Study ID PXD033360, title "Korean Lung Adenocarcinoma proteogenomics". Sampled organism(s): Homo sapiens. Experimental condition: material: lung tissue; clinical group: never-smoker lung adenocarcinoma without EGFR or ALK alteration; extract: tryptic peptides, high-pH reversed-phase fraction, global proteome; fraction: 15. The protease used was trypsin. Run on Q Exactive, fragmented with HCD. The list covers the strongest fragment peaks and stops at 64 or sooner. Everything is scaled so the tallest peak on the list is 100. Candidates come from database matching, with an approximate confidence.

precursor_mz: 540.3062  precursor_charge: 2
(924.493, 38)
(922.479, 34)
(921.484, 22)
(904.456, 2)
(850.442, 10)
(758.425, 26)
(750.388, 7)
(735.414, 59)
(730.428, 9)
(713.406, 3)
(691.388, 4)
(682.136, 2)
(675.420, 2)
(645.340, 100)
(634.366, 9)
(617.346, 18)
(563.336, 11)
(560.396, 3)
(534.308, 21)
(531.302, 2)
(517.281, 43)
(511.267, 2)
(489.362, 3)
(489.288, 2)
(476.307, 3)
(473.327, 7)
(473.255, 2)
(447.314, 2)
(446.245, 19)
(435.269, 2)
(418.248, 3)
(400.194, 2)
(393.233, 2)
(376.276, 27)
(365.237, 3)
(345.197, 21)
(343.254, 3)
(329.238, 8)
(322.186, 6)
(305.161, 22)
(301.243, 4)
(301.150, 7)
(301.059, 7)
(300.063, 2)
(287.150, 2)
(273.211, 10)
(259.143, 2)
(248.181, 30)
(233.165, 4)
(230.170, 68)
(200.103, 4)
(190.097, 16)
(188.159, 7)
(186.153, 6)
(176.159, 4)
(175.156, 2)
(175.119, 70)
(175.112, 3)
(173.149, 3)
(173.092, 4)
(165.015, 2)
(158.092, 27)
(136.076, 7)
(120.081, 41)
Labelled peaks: 175.119 is y1+, 322.186 is y2+, 435.269 is y3+, 634.366 is y5+, 735.414 is y6+, 345.197 is b1+, 446.245 is b2+, 517.281 is b3+, 645.340 is b4+, 758.425 is b5+, 158.092 is y1-NH3+, 305.161 is y2-NH3+, 617.346 is y5-NH3+, 418.248 is a2+, 489.288 is a3+, 730.428 is a5+, 531.302 is prec-H2O++, 173.092 is int. TA, 200.103 is int. AQ, 301.150 is int. TAQ, 120.081 is imm F, 230.170 is intact tag
Leading candidate: [TMT6plex]-DTAQIFR, 0.99
Mods: a TMT 6/10/11-plex tag on the N-terminus
Elemental formula: C45[13C]4H79N12[15N]O14
Monoisotopic mass: 1078.5974 Da
Mass error: +0.4 ppm
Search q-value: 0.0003
Neutral mass: 1078.598 Da
Stretches of unproven order: none